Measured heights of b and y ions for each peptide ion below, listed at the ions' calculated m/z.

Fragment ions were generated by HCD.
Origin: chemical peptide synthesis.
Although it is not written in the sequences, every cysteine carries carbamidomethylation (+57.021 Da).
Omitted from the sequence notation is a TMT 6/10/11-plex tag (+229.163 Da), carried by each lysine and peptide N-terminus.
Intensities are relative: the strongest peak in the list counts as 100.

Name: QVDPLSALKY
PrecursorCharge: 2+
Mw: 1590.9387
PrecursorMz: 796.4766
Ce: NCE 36
#	Mass	Rel. Int.	label
1	358.229	52	b1
2	457.297	19	b2
3	539.339	20	y2
4	572.324	100	b3
5	652.423	9	y3
6	669.377	2	b4
7	705.940	9	b9^2
8	723.460	7	y4
9	782.461	5	b5
10	810.492	9	y5
11	869.493	4	b6
12	923.576	2	y6
13	940.530	5	b7
14	1020.629	40	y7
15	1053.614	5	b8
16	1135.656	7	y8
17	1234.724	5	y9

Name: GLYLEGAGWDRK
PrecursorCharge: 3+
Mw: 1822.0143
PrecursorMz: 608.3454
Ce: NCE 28
#	Mass	Rel. Int.	label
1	266.692	87	y2^2
2	287.192	6	b1
3	324.206	4	y3^2
4	376.276	10	y1
5	400.276	8	b2
6	509.785	100	y7^2
7	563.339	12	b3
8	574.307	6	y8^2
9	630.849	7	y9^2
10	676.423	11	b4
11	712.380	15	y10^2
12	768.922	5	y11^2
13	805.466	34	b5
14	862.487	8	b6
15	933.524	6	b7
16	990.546	5	b8
17	1291.652	9	b10

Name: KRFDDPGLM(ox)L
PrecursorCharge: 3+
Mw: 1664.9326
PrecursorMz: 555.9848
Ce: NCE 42
#	Mass	Rel. Int.	label
1	132.102	4	y1
2	279.137	7	y2
3	372.268	2	b2^2
4	445.802	1	b3^2
5	503.316	28	b4^2
6	546.296	1	y5
7	560.829	100	b5^2
8	609.356	4	b6^2
9	637.867	36	b7^2
10	694.409	6	b8^2
11	1120.651	1	b5

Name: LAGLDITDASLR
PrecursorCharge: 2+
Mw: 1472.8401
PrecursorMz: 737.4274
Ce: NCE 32
#	Mass	Rel. Int.	label
1	175.119	27	y1
2	343.254	42	b1
3	414.291	23	b2
4	446.272	100	y4
5	471.313	8	b3
6	584.397	12	b4
7	662.347	4	y6
8	699.424	58	b5
9	775.431	46	y7
10	812.508	12	b6
11	890.458	12	y8
12	913.556	8	b7
13	1003.542	4	y9
14	1028.583	62	b8
15	1060.563	19	y10
16	1099.620	8	b9
17	1131.600	38	y11
18	1186.652	12	b10
19	1299.736	8	b11

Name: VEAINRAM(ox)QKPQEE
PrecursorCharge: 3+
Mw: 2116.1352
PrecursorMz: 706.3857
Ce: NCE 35
#	Mass	Rel. Int.	label
1	148.060	6	y1
2	277.103	4	y2
3	329.239	61	b1
4	405.162	5	y3
5	456.777	39	b6^2
6	458.281	45	b2
7	492.295	8	b7^2
8	494.269	1	y6^2
9	502.214	100	y4
10	529.318	40	b3
11	565.813	5	b8^2
12	629.842	5	b9^2
13	681.356	3	y9^2
14	756.445	10	b5
15	794.919	3	y11^2
16	808.471	4	b10^2
17	830.438	10	y12^2
18	859.472	13	y5
19	894.959	12	y13^2
20	987.531	6	y6
21	1205.603	3	y8

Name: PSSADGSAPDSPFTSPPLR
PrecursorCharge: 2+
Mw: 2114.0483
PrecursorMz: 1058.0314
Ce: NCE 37
#	Mass	Rel. Int.	label
1	175.119	18	y1
2	327.223	2	b1
3	385.256	3	y3
4	414.255	17	b2
5	482.309	42	y4
6	501.287	19	b3
7	569.341	11	y5
8	572.324	13	b4
9	670.388	5	y6
10	686.349	4	y13^2
11	687.351	76	b5
12	744.373	10	b6
13	831.405	27	b7
14	902.442	34	b8
15	914.509	12	y8
16	1001.541	100	y9
17	1114.521	34	b10
18	1201.553	9	b11
19	1213.621	14	y11
20	1284.658	7	y12
21	1428.712	29	y14

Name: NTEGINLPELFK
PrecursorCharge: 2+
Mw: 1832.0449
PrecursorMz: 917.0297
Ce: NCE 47
#	Mass	Rel. Int.	label
1	344.213	88	b1
2	376.276	62	y1
3	445.261	44	b2
4	523.344	36	y2
5	574.303	65	b3
6	631.325	100	b4
7	636.428	19	y3
8	744.409	36	b5
9	765.471	4	y4
10	858.452	55	b6
11	862.524	21	y5
12	971.536	7	b7
13	975.608	2	y6
14	1089.651	1	y7
15	1197.631	2	b9

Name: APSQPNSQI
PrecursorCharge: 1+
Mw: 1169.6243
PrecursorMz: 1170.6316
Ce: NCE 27
#	Mass	Rel. Int.	label
1	301.207	26	b1
2	398.260	3	b2
3	485.292	10	b3
4	558.288	39	y5
5	613.351	100	b4
6	686.347	5	y6
7	710.403	2	b5
8	824.446	12	b6
9	870.432	91	y8
10	911.478	15	b7
11	1039.537	27	b8

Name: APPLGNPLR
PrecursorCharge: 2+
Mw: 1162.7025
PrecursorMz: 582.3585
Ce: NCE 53
#	Mass	Rel. Int.	label
1	175.119	89	y1
2	288.203	5	y2
3	301.207	100	b1
4	385.256	30	y3
5	398.260	32	b2
6	499.299	5	y4
7	556.320	20	y5
8	608.397	8	b4
9	665.418	13	b5
10	669.404	12	y6
11	766.457	17	y7
12	779.461	11	b6
13	863.510	12	y8

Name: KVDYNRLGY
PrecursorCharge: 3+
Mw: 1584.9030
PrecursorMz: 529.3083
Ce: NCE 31
#	Mass	Rel. Int.	label
1	182.081	13	y1
2	239.103	15	y2
3	294.218	14	b1^2
4	343.752	8	b2^2
5	401.265	100	b3^2
6	482.797	17	b4^2
7	508.288	3	y4
8	539.818	19	b5^2
9	617.869	2	b6^2
10	622.331	8	y5
11	785.394	64	y6
12	900.421	13	y7
13	999.489	13	y8

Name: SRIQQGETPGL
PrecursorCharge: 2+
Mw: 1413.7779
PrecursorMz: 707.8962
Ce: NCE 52
#	Mass	Rel. Int.	label
1	132.102	16	y1
2	189.123	27	y2
3	286.176	100	y3
4	317.202	43	b1
5	387.224	6	y4
6	421.756	16	b5^2
7	450.267	20	b6^2
8	473.303	39	b2
9	514.788	14	b7^2
10	586.387	41	b3
11	714.446	25	b4
12	899.526	8	b6
13	1028.569	8	b7

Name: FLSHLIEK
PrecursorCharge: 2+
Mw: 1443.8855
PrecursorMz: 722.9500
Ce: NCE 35
#	Mass	Rel. Int.	label
1	357.710	5	b4^2
2	376.276	63	y1
3	377.239	100	b1
4	434.776	4	y5^2
5	478.292	2	y6^2
6	490.323	64	b2
7	505.318	65	y2
8	534.834	2	y7^2
9	577.355	72	b3
10	618.402	77	y3
11	714.414	82	b4
12	731.486	59	y4
13	827.498	57	b5
14	868.545	34	y5
15	940.582	31	b6
16	955.577	42	y6
17	1068.661	24	y7
18	1069.624	25	b7

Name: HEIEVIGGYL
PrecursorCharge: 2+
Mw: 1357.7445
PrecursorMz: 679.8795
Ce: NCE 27
#	Mass	Rel. Int.	label
1	132.102	4	y1
2	295.165	43	y2
3	352.187	6	y3
4	367.229	2	b1
5	409.208	15	y4
6	419.237	87	b5^2
7	475.779	29	b6^2
8	496.272	5	b2
9	504.290	53	b7^2
10	522.292	15	y5
11	532.801	100	b8^2
12	609.356	11	b3
13	614.332	9	b9^2
14	621.361	3	y6
15	738.398	31	b4
16	837.467	70	b5
17	950.551	50	b6
18	1007.572	17	b7
19	1064.594	58	b8
20	1227.657	5	b9

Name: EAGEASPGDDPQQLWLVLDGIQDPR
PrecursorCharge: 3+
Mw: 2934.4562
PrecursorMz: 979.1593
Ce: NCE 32
#	Mass	Rel. Int.	label
1	175.119	5	y1
2	272.172	100	y2
3	359.213	3	b1
4	387.199	3	y3
5	430.250	2	b2
6	487.271	1	b3
7	515.257	5	y4
8	616.314	8	b4
9	685.363	23	y6
10	687.351	15	b5
11	774.383	57	b6
12	800.390	18	y7
13	913.474	22	y8
14	928.457	2	b8
15	1012.542	21	y9
16	1043.484	14	b9
17	1081.547	1	y19^2
18	1125.626	17	y10
19	1158.511	43	b10
20	1311.706	17	y11
21	1383.623	5	b12
22	1424.790	4	y12
23	1511.681	4	b13
24	1552.848	1	y13
25	1624.765	5	b14